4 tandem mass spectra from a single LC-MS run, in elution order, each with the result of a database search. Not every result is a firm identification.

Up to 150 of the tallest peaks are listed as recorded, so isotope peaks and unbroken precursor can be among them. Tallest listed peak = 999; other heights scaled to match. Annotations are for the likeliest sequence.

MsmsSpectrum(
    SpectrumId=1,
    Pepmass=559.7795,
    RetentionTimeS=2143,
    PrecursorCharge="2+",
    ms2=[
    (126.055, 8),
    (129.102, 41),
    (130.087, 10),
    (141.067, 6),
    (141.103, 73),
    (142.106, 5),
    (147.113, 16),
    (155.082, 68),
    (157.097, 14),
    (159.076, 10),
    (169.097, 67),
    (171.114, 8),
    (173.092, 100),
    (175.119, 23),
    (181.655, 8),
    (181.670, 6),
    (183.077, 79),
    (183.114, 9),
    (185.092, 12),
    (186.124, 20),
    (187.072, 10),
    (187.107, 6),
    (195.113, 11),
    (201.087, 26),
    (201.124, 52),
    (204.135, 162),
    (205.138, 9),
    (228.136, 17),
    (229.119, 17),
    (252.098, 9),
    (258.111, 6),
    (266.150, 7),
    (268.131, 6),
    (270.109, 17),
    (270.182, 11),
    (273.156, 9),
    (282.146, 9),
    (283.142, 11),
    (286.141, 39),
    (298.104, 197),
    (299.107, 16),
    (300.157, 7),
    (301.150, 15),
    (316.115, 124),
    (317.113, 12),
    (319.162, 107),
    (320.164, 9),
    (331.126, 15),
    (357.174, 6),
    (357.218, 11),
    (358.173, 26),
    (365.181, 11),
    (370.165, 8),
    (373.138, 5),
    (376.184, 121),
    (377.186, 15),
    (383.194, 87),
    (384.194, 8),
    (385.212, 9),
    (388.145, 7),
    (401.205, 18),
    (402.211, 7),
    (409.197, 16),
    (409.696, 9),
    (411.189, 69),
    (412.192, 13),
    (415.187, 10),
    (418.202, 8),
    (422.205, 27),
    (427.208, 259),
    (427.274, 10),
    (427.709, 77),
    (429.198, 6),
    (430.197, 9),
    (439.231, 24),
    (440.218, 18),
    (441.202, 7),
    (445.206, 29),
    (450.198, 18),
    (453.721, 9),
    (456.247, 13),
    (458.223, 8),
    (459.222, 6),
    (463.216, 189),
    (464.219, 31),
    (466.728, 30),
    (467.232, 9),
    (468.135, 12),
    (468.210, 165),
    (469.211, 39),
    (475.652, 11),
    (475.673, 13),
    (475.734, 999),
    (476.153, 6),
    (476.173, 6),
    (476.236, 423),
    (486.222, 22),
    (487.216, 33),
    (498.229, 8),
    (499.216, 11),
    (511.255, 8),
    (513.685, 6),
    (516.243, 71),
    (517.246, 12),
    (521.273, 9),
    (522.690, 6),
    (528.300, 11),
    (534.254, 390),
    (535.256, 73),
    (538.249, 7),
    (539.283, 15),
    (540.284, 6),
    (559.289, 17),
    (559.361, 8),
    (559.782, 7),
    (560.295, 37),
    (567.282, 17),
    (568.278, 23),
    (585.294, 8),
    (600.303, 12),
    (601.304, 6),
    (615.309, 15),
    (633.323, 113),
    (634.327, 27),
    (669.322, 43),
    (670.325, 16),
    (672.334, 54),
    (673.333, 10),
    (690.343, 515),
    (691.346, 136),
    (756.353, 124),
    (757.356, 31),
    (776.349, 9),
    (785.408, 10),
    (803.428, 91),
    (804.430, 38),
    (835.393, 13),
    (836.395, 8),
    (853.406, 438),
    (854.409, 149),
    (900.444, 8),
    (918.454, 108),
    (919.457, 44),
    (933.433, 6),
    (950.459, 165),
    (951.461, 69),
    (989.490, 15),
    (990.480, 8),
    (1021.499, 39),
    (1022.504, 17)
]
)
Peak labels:
mz,ion
475.73,y8++
853.41,y7
476.24,y8++ 13C
427.21,y7++
950.46,y8
854.41,y7 13C
756.35,y6
383.19,int(PPST)
427.71,y7++ 13C
141.10,a2
951.46,y8 13C
169.10,b2
669.32,y5
286.14,int(PST)
1021.50,y9
757.36,y6 13C
466.73,y8-H2O++
422.21,y3-NH3
439.23,y3
568.28,y4
175.12,y1
1022.50,y9 13C
670.33,y5 13C
835.39,y7-H2O
415.19,int(PSTE)
282.15,int(PPS)
467.23,y8-H2O++ 13C
836.40,y7-H2O 13C
418.20,y7-H2O++
384.19,int(PPST) 13C
511.26,y9++
370.17,y6-NH3++
559.78,parent++
266.15,b3
933.43,y8-NH3
268.13,int(PST-H2O)
142.11,a2 13C
Sequences that fit:
1. PAPPSTEYTR (prob. 0.99)
Modified residues: none; Neutral mass: 1117.544 Da

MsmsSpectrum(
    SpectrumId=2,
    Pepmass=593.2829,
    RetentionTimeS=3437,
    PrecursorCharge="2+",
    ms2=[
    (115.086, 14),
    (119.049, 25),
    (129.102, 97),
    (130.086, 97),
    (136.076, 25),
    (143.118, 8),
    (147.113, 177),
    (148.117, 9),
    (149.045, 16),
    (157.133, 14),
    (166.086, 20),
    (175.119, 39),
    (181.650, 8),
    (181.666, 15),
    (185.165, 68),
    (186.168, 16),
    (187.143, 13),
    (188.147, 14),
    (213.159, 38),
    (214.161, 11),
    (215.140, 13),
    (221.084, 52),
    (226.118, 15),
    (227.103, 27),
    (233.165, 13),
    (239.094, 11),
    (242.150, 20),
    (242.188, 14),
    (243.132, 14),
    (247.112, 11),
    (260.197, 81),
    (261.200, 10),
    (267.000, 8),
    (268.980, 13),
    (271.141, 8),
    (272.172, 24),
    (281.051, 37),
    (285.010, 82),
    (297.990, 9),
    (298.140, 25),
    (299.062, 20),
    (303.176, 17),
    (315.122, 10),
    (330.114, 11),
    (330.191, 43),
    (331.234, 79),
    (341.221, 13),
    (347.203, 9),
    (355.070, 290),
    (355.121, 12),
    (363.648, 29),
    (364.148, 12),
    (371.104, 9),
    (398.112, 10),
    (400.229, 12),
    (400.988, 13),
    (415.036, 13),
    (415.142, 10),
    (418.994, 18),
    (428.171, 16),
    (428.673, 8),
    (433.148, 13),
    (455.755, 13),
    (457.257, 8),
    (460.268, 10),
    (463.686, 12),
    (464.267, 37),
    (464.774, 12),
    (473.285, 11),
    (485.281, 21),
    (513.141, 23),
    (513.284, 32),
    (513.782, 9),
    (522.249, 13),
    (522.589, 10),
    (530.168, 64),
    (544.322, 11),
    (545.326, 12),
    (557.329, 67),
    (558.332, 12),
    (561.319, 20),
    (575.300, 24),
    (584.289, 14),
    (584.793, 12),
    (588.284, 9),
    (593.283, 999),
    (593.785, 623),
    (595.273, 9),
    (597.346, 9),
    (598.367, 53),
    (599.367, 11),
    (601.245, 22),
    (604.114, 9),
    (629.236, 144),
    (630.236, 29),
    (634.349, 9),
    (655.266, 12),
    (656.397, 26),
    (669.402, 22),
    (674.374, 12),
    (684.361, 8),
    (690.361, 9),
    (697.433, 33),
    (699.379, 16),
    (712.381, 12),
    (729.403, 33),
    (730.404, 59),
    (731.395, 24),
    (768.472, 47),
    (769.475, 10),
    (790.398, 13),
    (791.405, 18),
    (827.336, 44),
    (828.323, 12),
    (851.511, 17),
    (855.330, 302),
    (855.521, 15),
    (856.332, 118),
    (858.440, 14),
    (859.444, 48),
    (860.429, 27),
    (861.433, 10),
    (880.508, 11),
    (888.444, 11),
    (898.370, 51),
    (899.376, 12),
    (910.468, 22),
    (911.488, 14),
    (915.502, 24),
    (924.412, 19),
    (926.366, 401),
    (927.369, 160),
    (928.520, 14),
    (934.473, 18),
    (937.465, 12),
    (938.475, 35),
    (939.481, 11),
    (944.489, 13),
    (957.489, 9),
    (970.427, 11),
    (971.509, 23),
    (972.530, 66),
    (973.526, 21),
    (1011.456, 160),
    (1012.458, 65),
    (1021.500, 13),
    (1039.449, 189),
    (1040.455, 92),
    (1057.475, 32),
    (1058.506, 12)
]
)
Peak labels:
mz,ion
593.28,parent++
593.79,parent++ 13C
926.37,b8
855.33,b7
1039.45,b9
147.11,y1
927.37,b8 13C
1011.46,a9
629.24,b5
856.33,b7 13C
130.09,y1-NH3
129.10,y1-H2O
1040.46,b9 13C
260.20,y2
331.23,y3
557.33,y5
1012.46,a9 13C
530.17,b4
898.37,a8
827.34,a7
464.27,y8++
630.24,b5 13C
363.65,b6++
227.10,int(PE)
656.40,y6
298.14,int(PEA)
513.14,b4-NH3
428.17,b7++
242.19,y2-H2O
455.76,y8-NH3++
463.69,b8++
558.33,y5 13C
899.38,a8 13C
364.15,b6++ 13C
398.11,b3-NH3
415.14,b3
315.12,b5++
261.20,y2 13C
148.12,y1 13C
428.67,b7++ 13C
Sequences that fit:
1. C(pyrocam)DRDVPEALK (prob. 0.75)
Neutral mass: 1184.551 Da

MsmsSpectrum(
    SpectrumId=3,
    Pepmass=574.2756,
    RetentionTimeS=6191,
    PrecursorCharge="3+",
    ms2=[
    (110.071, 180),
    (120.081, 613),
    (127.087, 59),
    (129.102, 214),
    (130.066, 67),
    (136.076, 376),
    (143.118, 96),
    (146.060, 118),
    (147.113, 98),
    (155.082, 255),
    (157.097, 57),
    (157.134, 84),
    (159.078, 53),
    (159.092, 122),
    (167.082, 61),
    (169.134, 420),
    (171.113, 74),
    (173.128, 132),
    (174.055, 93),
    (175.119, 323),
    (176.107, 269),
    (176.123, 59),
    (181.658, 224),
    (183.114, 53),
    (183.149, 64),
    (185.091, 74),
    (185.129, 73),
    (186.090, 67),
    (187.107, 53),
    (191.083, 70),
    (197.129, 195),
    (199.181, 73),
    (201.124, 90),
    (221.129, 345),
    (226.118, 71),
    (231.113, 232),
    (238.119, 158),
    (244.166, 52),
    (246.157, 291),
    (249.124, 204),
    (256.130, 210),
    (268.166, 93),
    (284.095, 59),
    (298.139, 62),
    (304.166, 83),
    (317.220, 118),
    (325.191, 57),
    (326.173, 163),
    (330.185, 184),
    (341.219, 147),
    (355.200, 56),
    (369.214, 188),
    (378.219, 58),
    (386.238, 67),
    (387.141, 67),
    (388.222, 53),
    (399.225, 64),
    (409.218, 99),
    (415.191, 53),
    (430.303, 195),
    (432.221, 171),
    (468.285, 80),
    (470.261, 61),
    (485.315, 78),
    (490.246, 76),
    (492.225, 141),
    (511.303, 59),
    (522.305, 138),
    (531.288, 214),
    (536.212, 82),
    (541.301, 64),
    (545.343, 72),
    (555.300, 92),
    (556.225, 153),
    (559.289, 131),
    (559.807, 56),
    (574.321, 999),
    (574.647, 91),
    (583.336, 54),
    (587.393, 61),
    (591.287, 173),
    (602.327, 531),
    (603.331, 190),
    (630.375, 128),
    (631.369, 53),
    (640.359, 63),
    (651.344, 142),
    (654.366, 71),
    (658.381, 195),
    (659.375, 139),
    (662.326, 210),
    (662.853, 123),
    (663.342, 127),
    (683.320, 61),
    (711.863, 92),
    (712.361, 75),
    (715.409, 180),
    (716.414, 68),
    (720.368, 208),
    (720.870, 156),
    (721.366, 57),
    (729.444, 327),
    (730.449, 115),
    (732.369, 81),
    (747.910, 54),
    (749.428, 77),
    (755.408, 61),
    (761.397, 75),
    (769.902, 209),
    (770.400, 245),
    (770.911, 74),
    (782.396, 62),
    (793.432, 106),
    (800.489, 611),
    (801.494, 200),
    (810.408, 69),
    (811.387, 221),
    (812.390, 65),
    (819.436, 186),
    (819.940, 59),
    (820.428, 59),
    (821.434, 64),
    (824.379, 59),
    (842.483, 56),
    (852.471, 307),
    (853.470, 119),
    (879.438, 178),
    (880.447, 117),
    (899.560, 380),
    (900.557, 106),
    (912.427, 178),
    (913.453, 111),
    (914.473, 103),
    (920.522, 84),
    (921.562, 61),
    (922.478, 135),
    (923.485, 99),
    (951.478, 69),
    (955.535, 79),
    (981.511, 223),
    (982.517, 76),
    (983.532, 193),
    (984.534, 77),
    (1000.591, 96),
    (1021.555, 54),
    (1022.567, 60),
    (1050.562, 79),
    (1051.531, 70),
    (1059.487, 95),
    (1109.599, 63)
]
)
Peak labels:
mz,ion
120.08,Imm-F
175.12,y1
811.39,y6
662.33,b7
110.07,Imm-H
912.43,y7
591.29,b6
326.17,y5++
651.34,y5
492.23,b5
522.31,y4
409.22,y3
1059.49,y8
812.39,y6 13C
176.12,y1 13C
Sequences that fit:
1. HGPAEVAFTC(cam)ELFSR (prob. 0.98)
Modified residues: carbamidomethylation on C10; Neutral mass: 1719.805 Da

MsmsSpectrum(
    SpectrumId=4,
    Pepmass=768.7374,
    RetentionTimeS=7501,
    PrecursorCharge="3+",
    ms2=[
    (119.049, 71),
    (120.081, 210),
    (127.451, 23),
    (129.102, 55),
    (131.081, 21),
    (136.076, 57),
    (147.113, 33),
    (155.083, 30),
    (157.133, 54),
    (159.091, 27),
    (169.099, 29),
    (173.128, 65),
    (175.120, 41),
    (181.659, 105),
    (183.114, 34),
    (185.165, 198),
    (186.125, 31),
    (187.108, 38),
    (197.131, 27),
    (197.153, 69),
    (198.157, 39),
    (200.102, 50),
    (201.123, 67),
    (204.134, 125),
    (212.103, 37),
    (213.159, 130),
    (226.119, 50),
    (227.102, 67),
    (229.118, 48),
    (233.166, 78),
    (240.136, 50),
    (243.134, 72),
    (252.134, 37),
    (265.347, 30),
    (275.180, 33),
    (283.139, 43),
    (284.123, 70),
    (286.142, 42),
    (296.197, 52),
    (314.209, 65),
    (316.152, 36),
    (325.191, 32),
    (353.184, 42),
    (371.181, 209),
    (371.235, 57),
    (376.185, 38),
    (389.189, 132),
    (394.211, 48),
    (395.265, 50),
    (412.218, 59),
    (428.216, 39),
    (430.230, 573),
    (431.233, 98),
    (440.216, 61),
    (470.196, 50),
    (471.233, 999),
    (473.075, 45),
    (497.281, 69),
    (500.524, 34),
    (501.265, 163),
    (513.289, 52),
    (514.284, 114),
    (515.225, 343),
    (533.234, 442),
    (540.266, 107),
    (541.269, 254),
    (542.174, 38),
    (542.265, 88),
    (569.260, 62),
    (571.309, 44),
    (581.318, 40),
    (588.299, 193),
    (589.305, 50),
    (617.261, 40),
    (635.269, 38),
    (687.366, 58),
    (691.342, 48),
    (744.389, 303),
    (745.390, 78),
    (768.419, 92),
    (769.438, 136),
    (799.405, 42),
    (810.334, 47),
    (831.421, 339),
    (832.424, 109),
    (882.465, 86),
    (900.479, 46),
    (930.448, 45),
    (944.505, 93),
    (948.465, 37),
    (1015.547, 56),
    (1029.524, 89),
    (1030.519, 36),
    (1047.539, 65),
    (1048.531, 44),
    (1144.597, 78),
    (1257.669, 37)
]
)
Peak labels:
mz,ion
430.23,y4
831.42,y9
744.39,y8
120.08,Imm-F
185.17,a2
588.30,y6
501.27,y5
213.16,b2
204.13,y2
832.42,y9 13C
431.23,y4 13C
944.51,y10
1029.52,b10-H2O
882.47,b9-H2O
1144.60,y12
745.39,y8 13C
284.12,int(PEG)
1047.54,b10
314.21,b3
412.22,y4-H2O
687.37,y7
1015.55,y11
129.10,y1-H2O
296.20,b3-H2O
395.27,b4-H2O
589.31,y6 13C
900.48,b9
286.14,y6-NH3++
187.11,y2-NH3
1257.67,y13
1030.52,b10-H2O 13C
316.15,y3-NH3
147.11,y1
186.13,y2-H2O
Sequences that fit:
1. LVTVDAAETFLEALSGVSAPEGK (prob. 0.99)
Modified residues: none; Neutral mass: 2303.190 Da

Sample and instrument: The analysed material came from Mycobacterium tuberculosis H37Rv. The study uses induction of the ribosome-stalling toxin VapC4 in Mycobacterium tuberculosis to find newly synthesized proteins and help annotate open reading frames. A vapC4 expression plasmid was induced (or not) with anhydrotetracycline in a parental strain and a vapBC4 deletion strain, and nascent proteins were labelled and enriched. Enzymatic digestion was performed using trypsin. The data come from Orbitrap Eclipse.